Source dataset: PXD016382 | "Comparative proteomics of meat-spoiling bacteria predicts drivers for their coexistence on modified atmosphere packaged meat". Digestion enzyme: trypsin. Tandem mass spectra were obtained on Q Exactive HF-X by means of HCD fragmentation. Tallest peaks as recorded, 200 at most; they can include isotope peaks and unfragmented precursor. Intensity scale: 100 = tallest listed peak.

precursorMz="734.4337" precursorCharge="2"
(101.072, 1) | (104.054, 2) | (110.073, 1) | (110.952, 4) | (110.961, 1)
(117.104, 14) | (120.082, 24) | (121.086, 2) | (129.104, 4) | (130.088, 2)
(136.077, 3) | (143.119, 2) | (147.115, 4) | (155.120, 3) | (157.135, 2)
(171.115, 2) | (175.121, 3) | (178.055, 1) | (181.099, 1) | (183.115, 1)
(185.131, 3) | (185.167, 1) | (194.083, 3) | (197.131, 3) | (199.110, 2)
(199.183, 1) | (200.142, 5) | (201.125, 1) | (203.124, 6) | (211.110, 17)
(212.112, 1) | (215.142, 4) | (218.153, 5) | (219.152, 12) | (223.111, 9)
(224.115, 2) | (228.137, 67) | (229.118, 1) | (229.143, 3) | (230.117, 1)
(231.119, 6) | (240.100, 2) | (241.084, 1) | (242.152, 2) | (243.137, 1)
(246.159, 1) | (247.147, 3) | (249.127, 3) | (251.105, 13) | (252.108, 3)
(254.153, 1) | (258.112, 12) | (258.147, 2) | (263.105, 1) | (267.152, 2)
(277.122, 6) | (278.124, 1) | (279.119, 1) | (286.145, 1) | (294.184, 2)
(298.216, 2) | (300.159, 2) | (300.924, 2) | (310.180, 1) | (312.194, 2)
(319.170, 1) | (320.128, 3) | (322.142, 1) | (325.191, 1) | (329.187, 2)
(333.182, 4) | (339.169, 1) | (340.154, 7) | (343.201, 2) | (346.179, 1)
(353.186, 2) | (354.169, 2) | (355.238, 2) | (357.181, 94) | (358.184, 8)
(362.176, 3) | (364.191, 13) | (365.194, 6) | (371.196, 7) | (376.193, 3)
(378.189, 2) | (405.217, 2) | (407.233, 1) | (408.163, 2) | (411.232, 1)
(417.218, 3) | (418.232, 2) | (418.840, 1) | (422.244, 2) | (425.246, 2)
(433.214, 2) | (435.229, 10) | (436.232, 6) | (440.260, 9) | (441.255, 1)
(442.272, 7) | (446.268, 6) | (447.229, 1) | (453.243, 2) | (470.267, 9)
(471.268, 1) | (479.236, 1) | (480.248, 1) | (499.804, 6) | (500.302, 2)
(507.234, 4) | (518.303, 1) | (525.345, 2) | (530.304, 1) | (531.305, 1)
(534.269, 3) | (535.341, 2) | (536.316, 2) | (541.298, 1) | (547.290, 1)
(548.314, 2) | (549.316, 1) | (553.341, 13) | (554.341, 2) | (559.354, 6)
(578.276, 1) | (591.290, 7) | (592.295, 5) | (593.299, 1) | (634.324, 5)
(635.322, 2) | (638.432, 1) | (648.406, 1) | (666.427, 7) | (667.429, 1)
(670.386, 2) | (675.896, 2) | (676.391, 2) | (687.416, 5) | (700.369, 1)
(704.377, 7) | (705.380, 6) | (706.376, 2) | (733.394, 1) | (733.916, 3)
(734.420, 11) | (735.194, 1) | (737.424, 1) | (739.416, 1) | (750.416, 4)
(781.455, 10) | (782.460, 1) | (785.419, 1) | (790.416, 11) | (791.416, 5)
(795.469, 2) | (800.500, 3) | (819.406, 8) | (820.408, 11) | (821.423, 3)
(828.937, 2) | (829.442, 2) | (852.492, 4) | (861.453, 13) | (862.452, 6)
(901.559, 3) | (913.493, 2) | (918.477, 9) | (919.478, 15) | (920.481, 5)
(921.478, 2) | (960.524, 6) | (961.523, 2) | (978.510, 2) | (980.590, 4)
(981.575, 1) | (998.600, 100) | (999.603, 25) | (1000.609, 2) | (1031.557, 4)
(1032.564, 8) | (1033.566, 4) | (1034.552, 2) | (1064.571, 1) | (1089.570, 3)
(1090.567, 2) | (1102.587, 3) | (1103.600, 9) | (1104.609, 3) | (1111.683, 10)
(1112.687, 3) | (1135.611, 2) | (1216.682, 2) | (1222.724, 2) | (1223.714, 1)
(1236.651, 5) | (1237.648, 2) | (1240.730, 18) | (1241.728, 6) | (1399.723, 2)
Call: VQEIPTIQIIDAK [0.99]
Modified residues: none; Elemental formula: C66H114N16O21; Monoisotopic mass: 1466.8344 Da; Mass error: +12.5 ppm; Intensity explained: 52%; Cleavages seen: 10 of 12; Measured neutral mass: 1466.853 Da; Order not fixed by the main ion series: V1-Q2, P5-T6
Matched peaks:
101.072 immonium Q
129.104 y1-H2O
130.088 y1-NH3
147.115 y1
171.115 internal-PT-CO
181.099 internal-PT-H2O
197.131 internal-TI-H2O
199.110 internal-PT
200.142 a2
201.125 y2-NH3
211.110 b2-NH3
212.112 b2-NH3 isotope
215.142 internal-TI
218.153 y2
228.137 b2
229.143 b2 isotope
230.117 internal-QE-CO
240.100 internal-QE-H2O
242.152 internal-IQ
243.137 internal-EI
258.112 internal-QE
294.184 internal-IPT-H2O
300.159 internal-IDA
312.194 internal-IPT
325.191 internal-TIQ-H2O
329.187 a3
333.182 y3
339.169 b3-H2O
340.154 b3-NH3
343.201 internal-TIQ
353.186 internal-QEI-H2O
355.238 internal-IQI
357.181 b3
358.184 b3 isotope
371.196 internal-QEI
442.272 y8-H2O^2+
446.268 y4
453.243 b4-NH3
470.267 b4
471.268 b4 isotope
499.804 y9^2+
500.302 y9^2+ isotope
553.341 internal-PTIQI
554.341 internal-PTIQI isotope
559.354 y5
666.427 internal-PTIQII
667.429 internal-PTIQII isotope
670.386 y6-NH3
675.896 y12-H2O^2+
687.416 y6
781.455 b7
782.460 b7 isotope
800.500 y7
980.590 y9-H2O
981.575 y9-NH3
998.600 y9
999.603 y9 isotope
1000.609 y9 2nd isotope
1111.683 y10
1112.687 y10 isotope
1222.724 y11-H2O
1240.730 y11
1241.728 y11 isotope
Probably mixed in: SYLAIVDLGSNSAR/2 at m/z 733.40, with y1 175.121, y2 246.159, b2 251.105, b3 364.191, b4 435.229, y5 534.269, b5 548.314, y6 591.290, y7 704.377, y8 819.406, y9 918.477, y10 1031.557